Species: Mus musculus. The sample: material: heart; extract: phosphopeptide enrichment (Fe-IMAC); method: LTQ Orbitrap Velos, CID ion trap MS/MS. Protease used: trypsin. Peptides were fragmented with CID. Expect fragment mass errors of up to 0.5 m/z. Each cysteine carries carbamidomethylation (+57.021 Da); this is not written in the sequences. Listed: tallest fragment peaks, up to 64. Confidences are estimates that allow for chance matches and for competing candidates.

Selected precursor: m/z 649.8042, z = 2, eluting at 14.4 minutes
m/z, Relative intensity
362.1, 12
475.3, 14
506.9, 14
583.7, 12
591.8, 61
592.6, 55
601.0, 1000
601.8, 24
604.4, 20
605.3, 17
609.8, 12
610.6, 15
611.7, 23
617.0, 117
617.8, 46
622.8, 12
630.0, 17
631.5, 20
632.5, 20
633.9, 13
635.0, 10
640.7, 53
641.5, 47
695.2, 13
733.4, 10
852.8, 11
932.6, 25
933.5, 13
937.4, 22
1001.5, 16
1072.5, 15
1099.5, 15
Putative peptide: KAS[Phospho]AQEEISQK [almost certain, 99%]
Chemical formula: C50H88N15O23P | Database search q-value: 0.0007 | Protein's organism: Mus musculus
Ions assigned: 475.3 y4, 601.0 parent-98^2, 932.6 y8, 933.5 y8 iso1, 937.4 b8, 1001.5 y9-98, 1072.5 y10-98